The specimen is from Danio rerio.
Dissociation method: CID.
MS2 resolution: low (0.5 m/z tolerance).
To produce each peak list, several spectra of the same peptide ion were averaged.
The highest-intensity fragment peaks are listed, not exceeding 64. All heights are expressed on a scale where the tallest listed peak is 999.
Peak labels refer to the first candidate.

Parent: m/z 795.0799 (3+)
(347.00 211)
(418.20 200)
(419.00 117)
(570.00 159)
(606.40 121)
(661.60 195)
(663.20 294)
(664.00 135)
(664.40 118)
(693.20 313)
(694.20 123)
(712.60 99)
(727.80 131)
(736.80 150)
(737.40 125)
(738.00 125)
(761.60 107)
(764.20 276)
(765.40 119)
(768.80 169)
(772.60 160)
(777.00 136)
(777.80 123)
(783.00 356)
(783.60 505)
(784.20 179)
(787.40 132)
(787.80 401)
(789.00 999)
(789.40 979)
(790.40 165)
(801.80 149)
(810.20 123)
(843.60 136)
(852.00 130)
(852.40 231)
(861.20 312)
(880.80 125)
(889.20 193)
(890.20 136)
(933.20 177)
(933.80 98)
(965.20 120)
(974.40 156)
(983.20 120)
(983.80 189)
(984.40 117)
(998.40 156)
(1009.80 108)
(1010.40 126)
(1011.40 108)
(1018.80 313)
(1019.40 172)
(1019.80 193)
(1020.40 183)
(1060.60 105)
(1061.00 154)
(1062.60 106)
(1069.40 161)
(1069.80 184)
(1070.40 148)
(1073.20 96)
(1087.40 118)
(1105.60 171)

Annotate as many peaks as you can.
347.00 → y3
418.20 → y4
663.20 → y7
764.20 → y8
998.40 → y10
693.20 → b14 2+
736.80 → b15 2+
810.20 → b16 2+
861.20 → b17 2+
1018.80 → b21 2+
1069.40 → b22 2+
789.00 → prec-H2O 3+

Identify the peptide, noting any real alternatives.
1) AGDALVSHPDVPLISFTGSTATAR: 0.98